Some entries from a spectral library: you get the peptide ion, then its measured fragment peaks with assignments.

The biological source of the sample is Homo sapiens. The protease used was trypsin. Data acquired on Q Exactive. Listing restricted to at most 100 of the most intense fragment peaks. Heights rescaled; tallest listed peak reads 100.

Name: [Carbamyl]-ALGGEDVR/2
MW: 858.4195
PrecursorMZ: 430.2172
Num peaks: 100
56.050 2
60.045 2
70.066 27
71.174 4
72.081 13 immonium V
73.048 2
74.061 8
84.045 6 immonium E-H2O
84.081 16
86.060 7
86.097 100 immonium L/I
91.058 11
98.984 16
101.071 4
102.055 5 immonium E
110.071 13
112.087 3 immonium R-NH3
115.050 13 b1
116.071 2
120.081 17
129.102 20
130.087 7
136.076 12
143.118 12
145.061 3
147.113 9
157.134 14
159.113 12
168.056 2
169.097 2
171.113 8
173.056 4
173.104 10
175.071 2
175.119 17 y1
179.081 3
183.113 3
185.129 4
185.165 2
187.108 4
187.144 12
195.113 2
197.129 5
199.108 3
199.181 8
200.139 2 a2
201.124 2
204.134 5
207.077 2
208.953 6
210.950 3
215.139 4
221.129 11
227.102 4
227.176 4
228.135 6 b2
229.166 3
240.134 2
244.166 3
249.122 2
251.150 1
253.165 2
257.124 2
258.145 2
260.197 2
274.187 30 y2
283.142 5
292.169 7
304.161 2
315.178 2
320.690 1
327.688 3
333.103 5
333.187 3
342.018 2
345.162 2
357.185 3
359.028 6
360.029 29
367.204 1
389.215 1 y3
409.222 1
444.229 1
446.273 9
455.281 2
458.300 4
532.286 1
534.267 3
561.299 3
575.278 6 y5
583.327 2
610.404 3
625.370 3
632.298 34 y6
645.374 2
661.299 1
674.379 3
745.378 3 y7
758.362 7
913.585 3
Probability: 90%

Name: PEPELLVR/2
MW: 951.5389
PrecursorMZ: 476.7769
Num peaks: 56
70.065 100 immonium P
71.038 1
72.081 5 immonium V
74.061 1
84.045 2 immonium E-H2O
84.081 3
86.060 6
86.097 22 immonium L/I
89.060 7
98.060 2
102.055 3 immonium E
110.071 3
112.076 1
120.081 5
129.102 4
130.086 2
133.086 7
136.075 4
147.112 3
159.091 1
173.128 1
175.118 13 y1
177.112 2
195.113 1
197.128 1
199.107 68 a2
199.625 1
201.123 1
209.092 1 b2-H2O
215.139 2
227.102 36 b2
239.095 1
257.159 2 y2-NH3
274.190 3 y2
315.177 2
338.134 1
340.186 6 int. PEL
387.270 7 y3
425.276 1
453.269 3 int. PELL
500.354 23 y4
520.248 1
521.312 2
539.322 2
547.322 4
552.338 1 int. PELLV
565.336 4
611.389 1 y5-H2O
629.397 14 y5
632.379 4
650.388 5
709.420 1 y6-NH3
726.449 98 y6
830.515 1
837.488 1 y7-H2O
855.493 2 y7
Probability: 99%

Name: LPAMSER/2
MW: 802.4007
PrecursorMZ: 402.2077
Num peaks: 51
60.045 1 immonium S
70.066 94 immonium P
72.081 15
74.060 2
84.045 3 immonium E-H2O
84.081 8
86.097 74 immonium L/I
88.039 1
98.060 2
102.055 2 immonium E
110.071 4
112.087 2 immonium R-NH3
120.081 2
126.055 2
127.087 2
129.102 4
129.103 1
130.086 3
136.076 2
141.102 25 int. PA-CO
147.113 5
157.133 3
169.097 23 int. PA
175.119 19 y1
183.149 12 a2
185.165 7
197.128 2
211.144 8 b2
282.180 2 b3
288.202 4
300.138 2 int. PAM
315.176 2
315.177 1
333.187 1
345.223 1
346.166 4
374.167 2 y3-NH3
391.193 14 y3
446.271 2
458.308 2
522.232 1
522.234 57 y4
532.272 2
557.303 2
572.315 1
590.324 2
593.270 92 y5
618.320 2
673.297 1 y6-NH3
690.320 100
690.322 31 y6
Probability: 98%